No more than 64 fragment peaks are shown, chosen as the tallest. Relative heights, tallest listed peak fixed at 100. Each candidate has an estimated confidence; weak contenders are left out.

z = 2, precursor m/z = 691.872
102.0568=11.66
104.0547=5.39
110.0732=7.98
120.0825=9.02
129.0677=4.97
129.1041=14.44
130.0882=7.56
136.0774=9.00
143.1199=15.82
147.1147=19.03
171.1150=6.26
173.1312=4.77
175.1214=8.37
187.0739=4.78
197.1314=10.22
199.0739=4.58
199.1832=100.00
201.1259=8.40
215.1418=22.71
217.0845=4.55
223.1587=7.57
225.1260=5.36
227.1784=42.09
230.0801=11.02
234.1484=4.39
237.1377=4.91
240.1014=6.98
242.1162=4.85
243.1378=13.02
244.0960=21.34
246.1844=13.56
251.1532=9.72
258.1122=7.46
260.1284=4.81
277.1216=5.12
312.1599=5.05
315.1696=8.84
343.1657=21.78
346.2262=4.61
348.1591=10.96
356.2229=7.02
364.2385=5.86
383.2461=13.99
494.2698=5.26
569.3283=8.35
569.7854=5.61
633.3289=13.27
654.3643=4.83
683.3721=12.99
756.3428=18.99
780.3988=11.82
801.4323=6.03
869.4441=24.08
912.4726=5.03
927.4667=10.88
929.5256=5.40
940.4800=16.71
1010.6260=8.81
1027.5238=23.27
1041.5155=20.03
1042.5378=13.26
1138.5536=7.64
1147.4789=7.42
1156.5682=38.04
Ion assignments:
147.1147	y1
246.1844	y2
383.2461	y3
569.3283	y4
683.3721	y5
1027.5238	y8
1156.5682	y9
227.1784	b2
356.2229	b3
129.1041	y1-H2O
130.0882	y1-NH3
1138.5536	y9-H2O
569.7854	y9-H2O 2+
199.1832	a2
199.0739	internal ES-H2O
215.1418	internal IE-CO
217.0845	internal ES
225.1260	internal IE-H2O
237.1377	internal HV
243.1378	internal IE
102.0568	immonium E
110.0732	immonium H
Assignment: IIESAWNWHVK (99%)
Modified residues: none
Chemical formula: C66H95N17O16
Theoretical neutral mass: 1381.7143 Da
Explained intensity: 49%
Cleavages seen: 7 of 10
Protein: UDP-glucose 4-epimerase (galE, A0AAW9JYU7)
Residues: 312-322
Neutral mass: 1381.729 Da

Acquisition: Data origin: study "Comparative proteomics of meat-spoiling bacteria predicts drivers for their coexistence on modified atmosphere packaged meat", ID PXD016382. Conditions of this sample: material: bacterial cells; medium: meat simulation medium; time: exponential growth phase. Cleaved with trypsin. Fragment spectra were generated by HCD and measured on Q Exactive HF-X.